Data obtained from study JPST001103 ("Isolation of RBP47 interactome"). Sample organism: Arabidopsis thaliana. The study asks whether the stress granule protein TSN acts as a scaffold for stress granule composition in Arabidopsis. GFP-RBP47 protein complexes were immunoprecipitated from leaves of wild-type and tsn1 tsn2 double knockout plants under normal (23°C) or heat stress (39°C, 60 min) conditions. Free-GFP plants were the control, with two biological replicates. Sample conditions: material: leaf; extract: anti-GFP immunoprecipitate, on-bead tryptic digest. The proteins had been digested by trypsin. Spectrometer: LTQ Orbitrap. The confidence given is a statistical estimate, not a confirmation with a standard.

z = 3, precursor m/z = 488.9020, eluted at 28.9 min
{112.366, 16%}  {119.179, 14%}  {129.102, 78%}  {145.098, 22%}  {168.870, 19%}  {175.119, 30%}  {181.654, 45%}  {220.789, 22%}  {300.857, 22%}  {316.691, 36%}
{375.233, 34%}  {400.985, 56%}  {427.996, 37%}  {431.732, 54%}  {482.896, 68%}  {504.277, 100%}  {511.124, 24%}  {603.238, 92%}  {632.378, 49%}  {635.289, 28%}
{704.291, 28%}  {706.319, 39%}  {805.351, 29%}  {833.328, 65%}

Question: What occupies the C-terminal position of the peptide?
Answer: It is arginine (R).

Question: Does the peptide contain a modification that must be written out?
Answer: No, none.

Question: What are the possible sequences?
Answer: SRDEDTEKEISR
Confidence: near certain, 99%
Close rivals: -

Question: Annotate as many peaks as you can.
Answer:
| m/z | ion |
|---|---|
| 504.277 | y4 |
| 603.238 | b5 |
| 482.896 | parent-H2O+++ |
| 833.328 | b7 |
| 431.732 | y7++ |
| 632.378 | y5 |
| 316.691 | y5++ |
| 375.233 | y3 |
| 175.119 | y1 |
| 704.291 | b6 |

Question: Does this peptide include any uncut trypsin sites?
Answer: Missed after R2 and K8; count 2.

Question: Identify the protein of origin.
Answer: SART-1 family protein DOT2 (DOT2, Q9LFE0), residues 69 to 80; the same sequence is also encoded elsewhere (other genes: 1).